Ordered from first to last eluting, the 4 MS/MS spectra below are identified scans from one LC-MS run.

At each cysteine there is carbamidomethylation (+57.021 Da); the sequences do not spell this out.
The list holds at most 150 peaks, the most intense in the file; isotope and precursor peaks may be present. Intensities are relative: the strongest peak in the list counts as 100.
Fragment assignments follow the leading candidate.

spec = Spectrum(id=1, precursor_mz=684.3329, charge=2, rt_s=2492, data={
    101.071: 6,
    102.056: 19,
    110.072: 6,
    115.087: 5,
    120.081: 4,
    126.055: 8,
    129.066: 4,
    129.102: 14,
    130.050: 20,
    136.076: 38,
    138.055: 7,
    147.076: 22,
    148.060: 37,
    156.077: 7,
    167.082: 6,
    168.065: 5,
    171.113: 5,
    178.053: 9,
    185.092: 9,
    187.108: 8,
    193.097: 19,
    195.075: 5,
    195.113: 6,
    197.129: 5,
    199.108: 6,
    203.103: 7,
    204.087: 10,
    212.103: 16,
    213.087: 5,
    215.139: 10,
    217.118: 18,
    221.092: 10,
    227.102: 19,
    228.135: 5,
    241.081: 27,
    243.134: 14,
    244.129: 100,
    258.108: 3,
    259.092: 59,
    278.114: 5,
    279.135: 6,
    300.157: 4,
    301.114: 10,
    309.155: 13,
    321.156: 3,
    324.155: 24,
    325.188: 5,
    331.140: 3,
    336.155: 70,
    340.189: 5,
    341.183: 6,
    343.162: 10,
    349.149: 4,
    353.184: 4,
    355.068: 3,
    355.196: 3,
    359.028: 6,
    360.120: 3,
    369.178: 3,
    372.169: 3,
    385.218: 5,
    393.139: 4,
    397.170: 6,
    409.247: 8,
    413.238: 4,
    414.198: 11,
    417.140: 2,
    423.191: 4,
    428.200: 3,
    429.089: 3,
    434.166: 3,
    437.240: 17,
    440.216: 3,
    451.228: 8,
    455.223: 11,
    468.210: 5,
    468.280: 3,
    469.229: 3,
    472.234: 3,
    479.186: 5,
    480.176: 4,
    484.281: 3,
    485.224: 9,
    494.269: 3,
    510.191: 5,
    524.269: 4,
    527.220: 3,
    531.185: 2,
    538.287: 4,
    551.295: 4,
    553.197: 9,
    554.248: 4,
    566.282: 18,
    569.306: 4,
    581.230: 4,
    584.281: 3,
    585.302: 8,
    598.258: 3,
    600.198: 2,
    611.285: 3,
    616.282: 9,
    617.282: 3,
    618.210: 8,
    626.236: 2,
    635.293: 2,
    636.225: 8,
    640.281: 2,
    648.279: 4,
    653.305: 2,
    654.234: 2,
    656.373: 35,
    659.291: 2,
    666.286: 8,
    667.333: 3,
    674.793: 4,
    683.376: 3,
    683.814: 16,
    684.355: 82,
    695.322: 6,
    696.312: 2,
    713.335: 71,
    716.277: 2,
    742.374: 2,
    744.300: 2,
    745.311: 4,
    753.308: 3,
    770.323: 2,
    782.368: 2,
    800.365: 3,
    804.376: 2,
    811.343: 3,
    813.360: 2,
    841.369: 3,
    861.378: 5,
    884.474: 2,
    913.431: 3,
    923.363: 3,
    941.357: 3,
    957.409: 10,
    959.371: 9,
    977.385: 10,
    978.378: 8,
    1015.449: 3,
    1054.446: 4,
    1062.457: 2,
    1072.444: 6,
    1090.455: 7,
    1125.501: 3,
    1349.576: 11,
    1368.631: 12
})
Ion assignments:
y1+: 147.076
y2+: 244.129
y4+: 455.223
y9+: 841.369
b2+: 228.135
b3+: 343.162
b4+: 414.198
b8+: 742.374
b10+: 913.431
y1-H2O+: 129.066
y1-NH3+: 130.050
y2-NH3+: 227.102
y8-NH3+: 753.308
b4-NH3+: 397.170
b9-NH3+: 782.368
internal DAL: 300.157
internal NDA: 301.114
internal PNP: 309.155
Imm-Q: 101.071
Putative IDs:
1) LNDALAGSGNPNPQ [98%]

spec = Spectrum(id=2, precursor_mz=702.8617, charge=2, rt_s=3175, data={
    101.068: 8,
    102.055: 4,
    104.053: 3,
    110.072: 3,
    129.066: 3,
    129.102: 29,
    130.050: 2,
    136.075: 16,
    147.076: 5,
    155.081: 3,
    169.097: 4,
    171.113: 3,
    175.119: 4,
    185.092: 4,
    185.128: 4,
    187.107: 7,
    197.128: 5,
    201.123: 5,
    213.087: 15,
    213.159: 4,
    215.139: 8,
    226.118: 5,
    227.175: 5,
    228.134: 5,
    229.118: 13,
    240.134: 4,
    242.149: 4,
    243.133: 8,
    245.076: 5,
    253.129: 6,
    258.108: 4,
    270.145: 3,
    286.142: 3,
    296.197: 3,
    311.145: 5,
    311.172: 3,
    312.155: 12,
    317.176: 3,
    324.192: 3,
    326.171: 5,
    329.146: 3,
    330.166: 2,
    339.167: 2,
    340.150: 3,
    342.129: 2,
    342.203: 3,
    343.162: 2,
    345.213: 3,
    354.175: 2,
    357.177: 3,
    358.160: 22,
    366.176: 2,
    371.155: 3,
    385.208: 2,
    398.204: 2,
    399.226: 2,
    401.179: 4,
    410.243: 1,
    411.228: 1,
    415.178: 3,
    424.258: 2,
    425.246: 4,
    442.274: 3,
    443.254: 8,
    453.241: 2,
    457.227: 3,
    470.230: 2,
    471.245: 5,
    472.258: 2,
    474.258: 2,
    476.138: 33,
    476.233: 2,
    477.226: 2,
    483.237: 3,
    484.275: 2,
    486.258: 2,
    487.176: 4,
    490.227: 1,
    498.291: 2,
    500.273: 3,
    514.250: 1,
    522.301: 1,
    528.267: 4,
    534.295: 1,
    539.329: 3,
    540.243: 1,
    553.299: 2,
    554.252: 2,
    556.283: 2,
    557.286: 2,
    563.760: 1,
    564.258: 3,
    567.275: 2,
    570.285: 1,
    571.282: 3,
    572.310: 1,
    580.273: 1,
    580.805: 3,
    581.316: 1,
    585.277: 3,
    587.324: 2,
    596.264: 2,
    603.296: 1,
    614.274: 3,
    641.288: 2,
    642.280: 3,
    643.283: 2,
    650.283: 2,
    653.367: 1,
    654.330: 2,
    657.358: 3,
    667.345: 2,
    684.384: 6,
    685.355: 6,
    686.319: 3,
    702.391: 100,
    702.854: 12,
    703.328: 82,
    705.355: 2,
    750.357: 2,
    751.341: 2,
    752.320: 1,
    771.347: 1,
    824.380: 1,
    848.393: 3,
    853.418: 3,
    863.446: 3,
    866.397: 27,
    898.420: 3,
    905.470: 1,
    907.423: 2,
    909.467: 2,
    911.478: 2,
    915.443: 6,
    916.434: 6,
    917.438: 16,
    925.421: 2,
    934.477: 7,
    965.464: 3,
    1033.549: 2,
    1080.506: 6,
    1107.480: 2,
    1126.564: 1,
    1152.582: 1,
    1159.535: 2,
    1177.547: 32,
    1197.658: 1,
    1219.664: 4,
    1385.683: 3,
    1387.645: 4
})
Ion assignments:
y2+: 253.129
y3+: 354.175
y6+: 641.288
y8+: 866.397
y9+: 965.464
y9++: 483.237
y11+: 1177.547
b8++: 411.228
b11+: 1152.582
y7-H2O+: 751.341
y7-NH3+: 752.320
y8-H2O+: 848.393
y11-H2O+: 1159.535
y11-H2O++: 580.273
b9-NH3+: 905.470
b9-NH3++: 453.241
prec++: 702.854
Imm-E: 102.055
Imm-H: 110.072
Putative IDs:
1) KVPDVPQGTETPH [90%]

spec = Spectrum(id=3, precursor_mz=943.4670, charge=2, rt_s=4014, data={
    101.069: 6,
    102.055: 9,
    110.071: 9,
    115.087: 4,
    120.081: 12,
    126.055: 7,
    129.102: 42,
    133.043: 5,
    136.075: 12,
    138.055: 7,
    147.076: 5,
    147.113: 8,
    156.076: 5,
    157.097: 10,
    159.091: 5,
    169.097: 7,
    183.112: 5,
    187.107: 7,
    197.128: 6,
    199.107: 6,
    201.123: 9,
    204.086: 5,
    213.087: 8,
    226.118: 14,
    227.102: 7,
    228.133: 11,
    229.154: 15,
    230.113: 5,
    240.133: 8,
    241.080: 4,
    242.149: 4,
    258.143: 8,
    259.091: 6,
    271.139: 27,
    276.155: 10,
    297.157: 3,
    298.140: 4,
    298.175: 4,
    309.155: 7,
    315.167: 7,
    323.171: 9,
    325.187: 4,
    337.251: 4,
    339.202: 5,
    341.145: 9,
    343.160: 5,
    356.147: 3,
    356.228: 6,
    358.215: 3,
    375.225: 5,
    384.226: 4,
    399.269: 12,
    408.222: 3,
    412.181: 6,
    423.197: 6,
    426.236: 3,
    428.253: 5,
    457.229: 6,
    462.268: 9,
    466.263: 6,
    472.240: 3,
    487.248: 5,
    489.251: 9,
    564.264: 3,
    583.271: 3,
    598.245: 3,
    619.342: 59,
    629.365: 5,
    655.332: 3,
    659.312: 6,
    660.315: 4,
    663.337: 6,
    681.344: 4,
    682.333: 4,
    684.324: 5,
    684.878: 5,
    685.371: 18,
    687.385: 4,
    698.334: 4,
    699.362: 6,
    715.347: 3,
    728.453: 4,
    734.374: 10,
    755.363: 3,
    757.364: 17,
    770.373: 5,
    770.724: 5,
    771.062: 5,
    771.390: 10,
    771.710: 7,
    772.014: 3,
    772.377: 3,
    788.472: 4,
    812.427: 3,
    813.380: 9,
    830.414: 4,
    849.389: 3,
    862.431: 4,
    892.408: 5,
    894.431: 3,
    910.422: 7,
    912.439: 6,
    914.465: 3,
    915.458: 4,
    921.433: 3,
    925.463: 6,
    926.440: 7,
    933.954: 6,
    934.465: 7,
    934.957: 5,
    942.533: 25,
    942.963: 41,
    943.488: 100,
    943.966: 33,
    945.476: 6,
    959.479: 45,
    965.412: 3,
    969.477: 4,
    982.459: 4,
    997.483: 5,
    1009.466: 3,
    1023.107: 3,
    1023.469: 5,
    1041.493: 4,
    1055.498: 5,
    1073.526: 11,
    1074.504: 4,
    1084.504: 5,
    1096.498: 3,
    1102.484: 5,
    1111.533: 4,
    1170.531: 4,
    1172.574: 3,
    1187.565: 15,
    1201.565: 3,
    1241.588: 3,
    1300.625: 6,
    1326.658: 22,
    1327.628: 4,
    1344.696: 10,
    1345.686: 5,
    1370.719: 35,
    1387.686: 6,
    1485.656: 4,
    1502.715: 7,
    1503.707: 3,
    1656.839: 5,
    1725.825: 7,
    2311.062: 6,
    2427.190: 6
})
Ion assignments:
y1+: 147.113
y2+: 276.155
y3+: 375.225
y5+: 619.342
y6+: 734.374
y7+: 862.431
y8+: 959.479
y9+: 1073.526
y10+: 1187.565
y12+: 1387.686
y13+: 1502.715
b2+: 157.097
b3+: 271.139
b4+: 384.226
b7+: 699.362
y2-H2O+: 258.143
y10-NH3+: 1170.531
b7-NH3+: 682.333
b9-NH3+: 910.422
a2+: 129.102
a4+: 356.228
internal SLN-H2O: 297.157
internal SLN: 315.167
internal PQD: 341.145
internal NID: 343.160
Imm-E: 102.055
Imm-F: 120.081
y13+ isotope: 1503.707
Putative IDs:
1) GVNIDSLNNPQDPFVEK [99%]

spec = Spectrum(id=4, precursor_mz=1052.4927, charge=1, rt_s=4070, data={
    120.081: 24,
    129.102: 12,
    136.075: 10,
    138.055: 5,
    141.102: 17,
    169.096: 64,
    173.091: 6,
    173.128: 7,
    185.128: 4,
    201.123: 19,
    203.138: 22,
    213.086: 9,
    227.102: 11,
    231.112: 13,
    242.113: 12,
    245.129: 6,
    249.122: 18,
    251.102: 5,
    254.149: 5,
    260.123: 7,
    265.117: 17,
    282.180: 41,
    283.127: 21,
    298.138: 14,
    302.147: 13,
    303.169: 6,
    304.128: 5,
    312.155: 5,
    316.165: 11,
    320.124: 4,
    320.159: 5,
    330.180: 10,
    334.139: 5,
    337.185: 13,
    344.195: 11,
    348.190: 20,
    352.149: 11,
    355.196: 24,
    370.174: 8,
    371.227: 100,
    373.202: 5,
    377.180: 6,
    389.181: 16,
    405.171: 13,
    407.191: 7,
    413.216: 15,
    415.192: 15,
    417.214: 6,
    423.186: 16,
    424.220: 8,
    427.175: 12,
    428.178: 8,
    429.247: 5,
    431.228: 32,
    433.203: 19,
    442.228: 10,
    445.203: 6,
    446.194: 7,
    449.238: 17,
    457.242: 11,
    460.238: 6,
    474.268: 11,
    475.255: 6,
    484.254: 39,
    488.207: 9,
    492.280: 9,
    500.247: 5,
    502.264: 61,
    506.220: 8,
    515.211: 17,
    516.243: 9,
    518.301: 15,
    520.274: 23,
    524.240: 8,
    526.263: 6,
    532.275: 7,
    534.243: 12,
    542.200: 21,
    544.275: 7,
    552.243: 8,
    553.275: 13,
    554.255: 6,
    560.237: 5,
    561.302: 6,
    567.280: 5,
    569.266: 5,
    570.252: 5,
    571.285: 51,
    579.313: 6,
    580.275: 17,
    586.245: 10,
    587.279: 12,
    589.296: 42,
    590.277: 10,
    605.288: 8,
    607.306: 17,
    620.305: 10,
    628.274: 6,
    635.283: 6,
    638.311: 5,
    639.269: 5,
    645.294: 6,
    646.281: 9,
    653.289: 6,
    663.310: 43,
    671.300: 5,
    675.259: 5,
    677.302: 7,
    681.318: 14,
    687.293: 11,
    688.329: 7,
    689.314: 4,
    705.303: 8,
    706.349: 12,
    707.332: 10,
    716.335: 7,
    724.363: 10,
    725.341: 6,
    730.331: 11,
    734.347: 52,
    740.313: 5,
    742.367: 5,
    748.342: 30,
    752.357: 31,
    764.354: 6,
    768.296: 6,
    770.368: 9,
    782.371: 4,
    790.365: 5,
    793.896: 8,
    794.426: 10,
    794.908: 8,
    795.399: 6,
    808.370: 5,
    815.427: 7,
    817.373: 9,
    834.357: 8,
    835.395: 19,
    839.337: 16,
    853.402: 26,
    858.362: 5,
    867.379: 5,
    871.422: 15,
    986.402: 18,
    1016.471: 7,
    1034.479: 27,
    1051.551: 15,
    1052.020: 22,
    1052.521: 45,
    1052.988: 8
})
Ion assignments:
y2+: 283.127
y3+: 446.194
y6+: 705.303
b2+: 201.123
b3+: 348.190
b4+: 449.238
b5+: 520.274
b6+: 607.306
b7+: 770.368
b8+: 871.422
y2-H2O+: 265.117
y3-H2O+: 428.178
y4-H2O+: 515.211
y5-H2O+: 586.245
y6-H2O+: 687.293
y7-H2O+: 834.357
b4-H2O+: 431.228
b5-H2O+: 502.264
b6-H2O+: 589.296
b7-H2O+: 752.357
b8-H2O+: 853.402
a2+: 173.128
a5+: 492.280
a6+: 579.313
prec-H2O+: 1034.479
internal TAS-H2O: 242.113
internal TAS: 260.123
internal FTA-H2O: 302.147
internal FTA: 320.159
internal SYT-H2O: 334.139
internal SYT: 352.149
internal FTAS: 407.191
internal TASY: 423.186
Imm-F: 120.081
Imm-Y: 136.075
Putative IDs:
1) SLFTASYTY [99%]

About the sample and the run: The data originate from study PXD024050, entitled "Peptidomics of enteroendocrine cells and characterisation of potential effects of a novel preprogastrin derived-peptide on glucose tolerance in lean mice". Organism(s): Mus musculus. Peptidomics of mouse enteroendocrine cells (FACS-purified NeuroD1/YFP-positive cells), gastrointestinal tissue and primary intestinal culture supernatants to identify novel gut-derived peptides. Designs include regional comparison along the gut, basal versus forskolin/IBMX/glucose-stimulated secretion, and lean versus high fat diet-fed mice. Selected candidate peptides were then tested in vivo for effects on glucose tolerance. Measurement was carried out with no protease digestion. Acquisition was done on Q Exactive.